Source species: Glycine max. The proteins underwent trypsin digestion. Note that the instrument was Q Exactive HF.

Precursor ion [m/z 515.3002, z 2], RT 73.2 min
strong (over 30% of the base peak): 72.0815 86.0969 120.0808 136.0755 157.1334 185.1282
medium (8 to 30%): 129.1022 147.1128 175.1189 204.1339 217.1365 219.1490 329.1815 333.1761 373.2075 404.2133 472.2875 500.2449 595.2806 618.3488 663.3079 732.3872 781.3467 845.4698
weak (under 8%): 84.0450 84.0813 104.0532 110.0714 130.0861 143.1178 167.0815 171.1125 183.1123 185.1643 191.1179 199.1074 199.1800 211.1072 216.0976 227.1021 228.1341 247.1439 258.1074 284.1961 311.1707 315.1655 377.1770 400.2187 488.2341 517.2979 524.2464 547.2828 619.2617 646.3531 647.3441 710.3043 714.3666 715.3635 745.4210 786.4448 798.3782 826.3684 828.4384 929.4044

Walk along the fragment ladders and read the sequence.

A precursor at m/z 515.3002 with charge 2+ means a neutral mass of 1028.586 Da.

y series, C-terminal end first, starting from the mass of water plus a proton (19.018):
y1 147.1128: +128.0950 = K
y2 204.1339: +57.0211 = G
y3 333.1761: +129.0422 = E
y4 404.2133: +71.0372 = A
y5 517.2979: +113.0846 = L/I
y6 618.3488: +101.0509 = T
y7 732.3872: +114.0384 = N
y8 845.4698: +113.0826 = L/I
From: last y ion; to: whole peptide (MH+); difference: 184.12 = a gap, perhaps A + L/I

Partial sequence: [gap 184.12]LNTLAEGK. L stands for leucine or isoleucine, which have the same mass.

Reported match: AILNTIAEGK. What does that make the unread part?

The gap of 184.12 is AI, calculated 184.121.
Calculated mass 1028.587 Da; observed 1028.586 Da.

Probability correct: 99%
Ion assignments:
ion	m/z
imm E-18	84.0450
imm K-17	84.0813
imm L/I	86.0969
y1-18	129.1022
y1-17	130.0861
y1	147.1128
a2	157.1334
b2	185.1282
y2	204.1339
internal NT	216.0976
internal LN	228.1341
internal AEG	258.1074
internal LNT-18	311.1707
y3-18	315.1655
internal LNT	329.1815
y3	333.1761
internal NTIA	400.2187
y4	404.2133
y5	517.2979
y6	618.3488
y7-17	715.3635
y7	732.3872
y8-17	828.4384
y8	845.4698
Likely also present: VFADAFSDR (2+, m/z 514.25): y1 175.1189, b2 247.1439, y3 377.1770, y4 524.2464, y5 595.2806, y6 710.3043, y7 781.3467